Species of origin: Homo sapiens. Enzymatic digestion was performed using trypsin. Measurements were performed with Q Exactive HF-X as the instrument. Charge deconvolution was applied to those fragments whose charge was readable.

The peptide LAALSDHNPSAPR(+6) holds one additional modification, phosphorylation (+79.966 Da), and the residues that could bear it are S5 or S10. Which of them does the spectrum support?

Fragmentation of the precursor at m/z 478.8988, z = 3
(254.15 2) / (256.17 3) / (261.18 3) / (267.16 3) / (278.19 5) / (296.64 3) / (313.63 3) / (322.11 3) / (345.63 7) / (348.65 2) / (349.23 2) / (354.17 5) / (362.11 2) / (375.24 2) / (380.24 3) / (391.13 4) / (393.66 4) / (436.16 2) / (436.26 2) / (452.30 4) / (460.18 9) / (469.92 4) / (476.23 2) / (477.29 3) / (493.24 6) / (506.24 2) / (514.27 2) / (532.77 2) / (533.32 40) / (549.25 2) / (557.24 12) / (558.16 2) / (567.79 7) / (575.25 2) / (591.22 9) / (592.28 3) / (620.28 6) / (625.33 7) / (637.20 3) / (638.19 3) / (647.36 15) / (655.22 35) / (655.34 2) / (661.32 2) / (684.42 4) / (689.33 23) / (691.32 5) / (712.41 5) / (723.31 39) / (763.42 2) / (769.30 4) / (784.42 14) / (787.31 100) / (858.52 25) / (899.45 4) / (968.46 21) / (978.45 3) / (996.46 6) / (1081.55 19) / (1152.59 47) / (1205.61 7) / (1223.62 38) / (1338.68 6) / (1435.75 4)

The modification is placed on S5, which gives LAALS(ph)DHNPSAPR(+6). A modification at S5 accounts for y5 at 533.32, y6 at 647.36 and y7 at 784.42, whereas one at S10 does not.

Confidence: 0.99
Peak annotations: 1152.59 is y11-98; 533.32 is y5; 1223.62 is y12-98; 968.46 is y9-98; 1081.55 is y10-98; 647.36 is y6; 784.42 is y7; 278.19 is y2; 899.45 is y8; 256.17 is b3; 267.16 is y5^2; 436.26 is y4; 349.23 is y3